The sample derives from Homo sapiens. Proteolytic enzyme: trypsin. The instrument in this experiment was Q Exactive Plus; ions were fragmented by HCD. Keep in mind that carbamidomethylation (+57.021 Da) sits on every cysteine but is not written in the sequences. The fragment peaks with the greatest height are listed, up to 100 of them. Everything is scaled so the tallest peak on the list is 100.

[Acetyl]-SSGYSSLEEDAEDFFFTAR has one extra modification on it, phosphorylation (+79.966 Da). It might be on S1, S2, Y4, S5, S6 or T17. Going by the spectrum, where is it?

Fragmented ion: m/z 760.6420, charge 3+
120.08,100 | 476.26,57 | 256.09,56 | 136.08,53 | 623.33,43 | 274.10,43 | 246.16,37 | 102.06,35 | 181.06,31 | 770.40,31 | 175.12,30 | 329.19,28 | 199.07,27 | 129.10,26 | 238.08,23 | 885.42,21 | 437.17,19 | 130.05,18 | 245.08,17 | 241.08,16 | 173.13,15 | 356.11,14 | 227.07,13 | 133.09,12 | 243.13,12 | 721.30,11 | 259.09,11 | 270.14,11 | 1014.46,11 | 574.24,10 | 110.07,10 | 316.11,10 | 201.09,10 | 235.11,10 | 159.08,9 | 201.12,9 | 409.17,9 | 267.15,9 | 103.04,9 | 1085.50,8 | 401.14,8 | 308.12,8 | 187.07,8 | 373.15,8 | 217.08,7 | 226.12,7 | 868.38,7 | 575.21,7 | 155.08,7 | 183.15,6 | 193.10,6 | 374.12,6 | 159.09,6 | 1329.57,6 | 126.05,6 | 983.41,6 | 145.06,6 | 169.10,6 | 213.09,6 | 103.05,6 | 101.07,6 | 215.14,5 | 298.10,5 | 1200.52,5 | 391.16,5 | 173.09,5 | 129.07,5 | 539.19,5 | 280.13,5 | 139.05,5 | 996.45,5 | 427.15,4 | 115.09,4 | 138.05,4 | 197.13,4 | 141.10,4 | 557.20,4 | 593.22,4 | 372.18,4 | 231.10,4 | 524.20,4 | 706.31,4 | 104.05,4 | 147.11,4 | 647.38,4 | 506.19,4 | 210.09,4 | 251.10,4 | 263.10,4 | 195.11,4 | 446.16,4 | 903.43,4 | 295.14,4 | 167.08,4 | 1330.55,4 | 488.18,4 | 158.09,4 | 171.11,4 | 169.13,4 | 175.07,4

Localized to T17: [Acetyl]-SSGYSSLEEDAEDFFFT[Phospho]AR. Take y4 at 574.24, y5 at 721.30 and y6 at 868.38: this evidence fits T17 and not S6. Ion evidence (y4 at 574.24, y5 at 721.30 and y6 at 868.38) fits T17, not S5. The ion evidence from b4 at 437.17, y4 at 574.24 and y5 at 721.30 matches a modified T17 and not a modification on Y4.

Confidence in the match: firm, 99%
Marked peaks: 175.12: y1, 246.16: y2, 574.24: y4, 721.30: y5, 868.38: y6, 983.41: y7, 130.05: b1, 217.08: b2, 274.10: b3, 437.17: b4, 524.20: b5, 158.09: y1-NH3, 329.19: y3-H3PO4, 476.26: y4-H3PO4, 623.33: y5-H3PO4, 770.40: y6-H3PO4, 885.42: y7-H3PO4, 1014.46: y8-H3PO4, 1085.50: y9-H3PO4, 1200.52: y10-H3PO4, 1329.57: y11-H3PO4, 199.07: b2-H2O, 256.09: b3-H2O, 506.19: b5-H2O, 593.22: b6-H2O, 706.31: b7-H2O, 102.06: a1, 409.17: a4, 145.06: SG internal, 159.08: DA-CO internal, 173.09: AE-CO internal, 173.13: SL-CO internal, 175.07: SS internal, 187.07: DA internal, 201.09: AE internal, 201.12: SL internal, 215.14: LE-CO internal, 227.07: ED-H2O internal, 231.10: EE-CO internal, 235.11: DF-CO internal, 241.08: EE-H2O internal, 243.13: LE internal, 245.08: ED internal, 251.10: YS internal, 259.09: EE internal, 263.10: DF internal, 267.15: FF-CO internal, 295.14: FF internal, 298.10: EDA-H2O internal, 308.12: SGY internal, 316.11: EDA internal, 356.11: EED-H2O internal, 372.18: LEE internal, 374.12: EED internal, 120.08: imm. F, 136.08: imm. Y